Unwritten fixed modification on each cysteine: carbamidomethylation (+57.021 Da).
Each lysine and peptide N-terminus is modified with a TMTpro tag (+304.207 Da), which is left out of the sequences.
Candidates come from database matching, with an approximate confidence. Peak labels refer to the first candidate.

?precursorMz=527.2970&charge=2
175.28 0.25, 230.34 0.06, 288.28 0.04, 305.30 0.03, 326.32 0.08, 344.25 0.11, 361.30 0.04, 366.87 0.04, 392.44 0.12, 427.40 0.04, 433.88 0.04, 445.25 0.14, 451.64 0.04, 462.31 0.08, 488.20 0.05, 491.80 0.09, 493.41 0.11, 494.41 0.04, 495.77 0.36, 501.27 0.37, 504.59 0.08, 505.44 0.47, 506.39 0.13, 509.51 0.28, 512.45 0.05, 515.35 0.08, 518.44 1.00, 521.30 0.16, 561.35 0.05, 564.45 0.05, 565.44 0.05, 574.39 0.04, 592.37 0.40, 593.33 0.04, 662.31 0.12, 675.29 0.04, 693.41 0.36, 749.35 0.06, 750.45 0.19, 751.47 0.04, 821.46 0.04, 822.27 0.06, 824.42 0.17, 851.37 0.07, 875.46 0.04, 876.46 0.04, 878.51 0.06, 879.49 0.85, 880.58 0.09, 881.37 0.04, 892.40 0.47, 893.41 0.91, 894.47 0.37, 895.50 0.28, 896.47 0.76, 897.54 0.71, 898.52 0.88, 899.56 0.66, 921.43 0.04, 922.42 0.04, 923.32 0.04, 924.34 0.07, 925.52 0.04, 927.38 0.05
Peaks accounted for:
175.28 y1
344.25 y3-NH3
361.30 y3
392.44 b1
445.25 y4-NH3
462.31 y4
493.41 b2
494.41 b2 isotope
518.44 p-H2O++
561.35 y5
564.45 a3
574.39 b3-H2O
592.37 b3
593.33 b3 isotope
662.31 y6
693.41 b4
750.45 b5
751.47 b5 isotope
879.49 b6
880.58 b6 isotope
Interpretation: STVTGER
Confidence: confident, 99%
Not ruled out: none found
Mods: only the fixed ones
Chemical formula: C37[13C]7H77N11[15N]2O16
Monoisotopic mass: 1052.5787 Da
Precursor mass error: +0.7 ppm
Residues the ladder does not order: none

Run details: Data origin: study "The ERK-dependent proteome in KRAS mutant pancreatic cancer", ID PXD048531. The sample derives from Homo sapiens. Conditions of this sample: material: cultured cells; health: pancreatic ductal adenocarcinoma (KRAS mutant); extract: total peptides (global proteome); multiplexed conditions: SCH772984 1 uM vs vehicle (DMSO), 1 h and 24 h; fraction: 8. Protein cleavage by trypsin. The instrument was Orbitrap Fusion Lumos, and the fragmentation method was CID. Fragment tolerance: 0.5 m/z.